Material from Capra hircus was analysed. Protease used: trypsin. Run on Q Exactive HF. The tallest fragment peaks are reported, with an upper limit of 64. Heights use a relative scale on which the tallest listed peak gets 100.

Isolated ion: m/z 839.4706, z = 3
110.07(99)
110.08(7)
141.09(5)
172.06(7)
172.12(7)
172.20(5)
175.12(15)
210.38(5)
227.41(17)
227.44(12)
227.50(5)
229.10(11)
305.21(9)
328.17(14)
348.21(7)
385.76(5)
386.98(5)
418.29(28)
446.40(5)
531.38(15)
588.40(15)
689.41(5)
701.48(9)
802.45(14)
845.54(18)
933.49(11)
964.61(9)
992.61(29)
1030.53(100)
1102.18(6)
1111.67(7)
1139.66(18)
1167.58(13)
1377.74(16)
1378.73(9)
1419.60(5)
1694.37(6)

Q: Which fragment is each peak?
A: 175.12: y1; 802.45: y7; 933.49: y8; 1030.53: y9; 1167.58: y10; 1377.74: y12; 418.29: b1; 531.38: b2; 588.40: b3; 701.48: b4; 845.54: b6; 992.61: b7; 1139.66: b8; 964.61: a7; 229.10: internal PM; 328.17: internal PMV; 110.07: imm(H); 305.21: cleaved tag

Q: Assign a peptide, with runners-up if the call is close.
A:
* (+304.21)-LLGLSGFFPLHPMVITNAER, very high, 99%